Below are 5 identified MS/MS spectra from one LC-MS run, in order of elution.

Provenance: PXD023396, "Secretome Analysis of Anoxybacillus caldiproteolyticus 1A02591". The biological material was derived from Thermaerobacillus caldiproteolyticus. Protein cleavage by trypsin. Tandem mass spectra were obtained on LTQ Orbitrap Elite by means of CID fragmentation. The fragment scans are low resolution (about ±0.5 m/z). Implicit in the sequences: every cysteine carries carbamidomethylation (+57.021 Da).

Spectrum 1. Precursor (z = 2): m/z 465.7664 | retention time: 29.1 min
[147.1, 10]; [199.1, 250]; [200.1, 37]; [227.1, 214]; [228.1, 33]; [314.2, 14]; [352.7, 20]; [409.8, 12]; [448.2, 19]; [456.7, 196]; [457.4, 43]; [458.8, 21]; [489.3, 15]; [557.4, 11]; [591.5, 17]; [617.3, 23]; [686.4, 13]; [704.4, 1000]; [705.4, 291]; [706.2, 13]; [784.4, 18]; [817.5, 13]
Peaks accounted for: 147.1 is y1 | 199.1 is a2 | 227.1 is b2 | 314.2 is b3 | 456.7 is parent-H2O^2+ | 617.3 is y5 | 704.4 is y6 | 705.4 is y6 13C | 784.4 is b7
ID: LISQDQVK 0.99
Mods: none | Theoretical neutral mass: 929.5182 Da | Mass error: +0.1 ppm | Neutral mass: 929.518 Da

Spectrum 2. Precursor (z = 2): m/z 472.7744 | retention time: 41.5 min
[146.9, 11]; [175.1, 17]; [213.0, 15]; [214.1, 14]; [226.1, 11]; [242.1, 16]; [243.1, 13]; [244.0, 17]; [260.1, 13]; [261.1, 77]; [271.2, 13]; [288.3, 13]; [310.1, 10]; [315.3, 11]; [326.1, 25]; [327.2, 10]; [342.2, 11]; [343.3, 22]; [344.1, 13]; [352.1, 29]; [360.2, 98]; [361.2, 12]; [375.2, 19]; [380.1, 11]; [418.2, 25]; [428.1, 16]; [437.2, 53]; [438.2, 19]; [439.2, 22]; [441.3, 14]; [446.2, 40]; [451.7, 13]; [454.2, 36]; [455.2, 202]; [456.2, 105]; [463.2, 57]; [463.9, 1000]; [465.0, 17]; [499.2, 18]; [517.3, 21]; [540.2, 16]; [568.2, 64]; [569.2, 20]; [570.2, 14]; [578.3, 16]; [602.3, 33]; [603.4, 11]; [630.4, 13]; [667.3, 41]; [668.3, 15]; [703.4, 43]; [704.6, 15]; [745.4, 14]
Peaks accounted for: 261.1 is y2 | 326.1 is b3-NH3 | 352.1 is y6^2+ | 360.2 is y3 | 361.2 is y3 13C | 454.2 is b4-H2O | 455.2 is b4-NH3 | 463.9 is parent-H2O^2+ | 568.2 is b5-NH3 | 569.2 is b5-NH3 13C | 602.3 is y5 | 603.4 is y5 13C | 667.3 is b6-NH3 | 668.3 is b6-NH3 13C | 703.4 is y6 | 704.6 is y6 13C
ID: QLTEIVNK 0.95
Mods: none | Theoretical neutral mass: 943.5338 Da | Mass error: +0.4 ppm | Neutral mass: 943.534 Da

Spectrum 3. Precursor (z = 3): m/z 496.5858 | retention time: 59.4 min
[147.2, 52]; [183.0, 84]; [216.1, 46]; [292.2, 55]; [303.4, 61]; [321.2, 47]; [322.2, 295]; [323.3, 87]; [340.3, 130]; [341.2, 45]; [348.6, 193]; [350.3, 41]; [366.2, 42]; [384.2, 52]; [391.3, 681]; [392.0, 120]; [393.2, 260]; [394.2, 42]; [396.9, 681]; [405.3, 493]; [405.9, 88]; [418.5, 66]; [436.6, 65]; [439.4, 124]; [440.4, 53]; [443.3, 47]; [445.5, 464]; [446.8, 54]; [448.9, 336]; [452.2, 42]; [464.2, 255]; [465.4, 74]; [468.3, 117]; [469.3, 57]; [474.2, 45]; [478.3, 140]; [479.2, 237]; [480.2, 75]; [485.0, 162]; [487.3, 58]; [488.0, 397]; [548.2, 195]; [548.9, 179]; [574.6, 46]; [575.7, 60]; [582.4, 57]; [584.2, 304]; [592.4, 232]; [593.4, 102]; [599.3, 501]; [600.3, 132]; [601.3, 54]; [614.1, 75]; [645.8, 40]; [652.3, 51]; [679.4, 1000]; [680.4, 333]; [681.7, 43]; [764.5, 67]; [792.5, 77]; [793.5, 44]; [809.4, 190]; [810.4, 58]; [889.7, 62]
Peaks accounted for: 322.2 is y2 | 340.3 is y6^2+ | 348.6 is b6^2+ | 393.2 is y3 | 394.2 is y3 13C | 396.9 is y7^2+ | 405.3 is b7^2+ | 439.4 is b4 | 445.5 is y8^2+ | 448.9 is b8^2+ | 464.2 is y4 | 548.2 is b10^2+ | 584.2 is b11^2+ | 592.4 is y5 | 593.4 is y5 13C | 599.3 is b5 | 600.3 is b5 13C | 679.4 is y6 | 680.4 is y6 13C | 792.5 is y7 | 793.5 is y7 13C | 809.4 is b7 | 810.4 is b7 13C
ID: HSLTCPISQAAFR 0.99
Mods: only the fixed ones | Theoretical neutral mass: 1486.7351 Da | Mass error: +0.3 ppm | Neutral mass: 1486.736 Da

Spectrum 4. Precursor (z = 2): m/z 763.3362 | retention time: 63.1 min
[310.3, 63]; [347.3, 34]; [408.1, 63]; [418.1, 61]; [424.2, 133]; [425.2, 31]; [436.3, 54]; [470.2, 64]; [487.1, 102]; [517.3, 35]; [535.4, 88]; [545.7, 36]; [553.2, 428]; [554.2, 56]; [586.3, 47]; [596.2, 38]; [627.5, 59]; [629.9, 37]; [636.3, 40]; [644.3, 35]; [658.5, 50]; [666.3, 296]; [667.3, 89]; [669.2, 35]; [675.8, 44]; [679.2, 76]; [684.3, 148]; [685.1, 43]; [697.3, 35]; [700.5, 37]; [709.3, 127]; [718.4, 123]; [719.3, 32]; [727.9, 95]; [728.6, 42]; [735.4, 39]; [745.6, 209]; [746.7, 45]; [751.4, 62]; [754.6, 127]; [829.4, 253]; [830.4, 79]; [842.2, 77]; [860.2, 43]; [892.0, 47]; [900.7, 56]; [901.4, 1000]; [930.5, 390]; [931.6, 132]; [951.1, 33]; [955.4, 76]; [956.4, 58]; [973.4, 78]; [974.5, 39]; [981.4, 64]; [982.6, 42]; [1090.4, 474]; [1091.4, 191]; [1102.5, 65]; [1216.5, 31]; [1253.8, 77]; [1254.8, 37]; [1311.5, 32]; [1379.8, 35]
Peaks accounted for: 310.3 is y2 | 408.1 is a5 | 418.1 is b5-H2O | 424.2 is y3 | 425.2 is y3 13C | 553.2 is y4 | 554.2 is y4 13C | 596.2 is b6 | 666.3 is y5 | 667.3 is y5 13C | 669.2 is a7 | 679.2 is b7-H2O | 684.3 is y11^2+ | 697.3 is b7 | 727.9 is y12^2+ | 754.6 is parent-H2O^2+ | 829.4 is y6 | 830.4 is y6 13C | 842.2 is b8-H2O | 860.2 is b8 | 930.5 is y7 | 931.6 is y7 13C | 955.4 is b9-H2O | 956.4 is b9-H2O 13C | 973.4 is b9 | 974.5 is b9 13C | 1090.4 is y8 | 1091.4 is y8 13C | 1102.5 is b10 | 1216.5 is b11
ID: ASGGYCTYIENYK 0.99
Mods: only the fixed ones | Theoretical neutral mass: 1524.6555 Da | Mass error: +1.5 ppm | Neutral mass: 1524.658 Da

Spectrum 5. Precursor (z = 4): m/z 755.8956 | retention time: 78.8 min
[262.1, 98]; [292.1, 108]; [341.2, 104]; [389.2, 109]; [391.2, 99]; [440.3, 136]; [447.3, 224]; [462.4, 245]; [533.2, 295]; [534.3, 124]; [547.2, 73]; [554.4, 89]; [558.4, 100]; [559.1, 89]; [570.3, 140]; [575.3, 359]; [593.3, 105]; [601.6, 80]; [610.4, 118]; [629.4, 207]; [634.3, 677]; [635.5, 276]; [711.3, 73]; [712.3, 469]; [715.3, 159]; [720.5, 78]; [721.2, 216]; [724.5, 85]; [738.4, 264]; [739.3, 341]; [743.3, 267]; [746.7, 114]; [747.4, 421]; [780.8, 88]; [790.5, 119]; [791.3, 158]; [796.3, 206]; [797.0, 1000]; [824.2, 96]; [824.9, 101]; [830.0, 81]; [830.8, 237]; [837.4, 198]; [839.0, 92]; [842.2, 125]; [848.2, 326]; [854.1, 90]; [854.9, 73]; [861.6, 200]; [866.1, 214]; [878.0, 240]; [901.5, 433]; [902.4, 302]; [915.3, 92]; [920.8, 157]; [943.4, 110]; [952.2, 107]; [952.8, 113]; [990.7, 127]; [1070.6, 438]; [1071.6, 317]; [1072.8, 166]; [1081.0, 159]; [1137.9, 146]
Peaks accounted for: 262.1 is y2 | 341.2 is b4 | 391.2 is y3 | 462.4 is y4 | 533.2 is y5 | 534.3 is y5 13C | 610.4 is b11^2+ or y11^2+ | 634.3 is y6 | 635.5 is y6 13C | 711.3 is a7 | 739.3 is b7 | 747.4 is y7 | 780.8 is b14^2+ | 837.4 is b15^2+ | 854.1 is b24^3+ | 861.6 is y8 | 866.1 is b16^2+ | 901.5 is y17^2+ or b17^2+ | 952.2 is y18^2+ or b18^2+ | 990.7 is y9 | 1081.0 is b20^2+ | 1137.9 is b21^2+
ID: LGAVQNRLEHTINNLGATQENLTAAESR 0.99
Mods: none | Theoretical neutral mass: 3019.5435 Da | Mass error: +3.2 ppm | Neutral mass: 3019.553 Da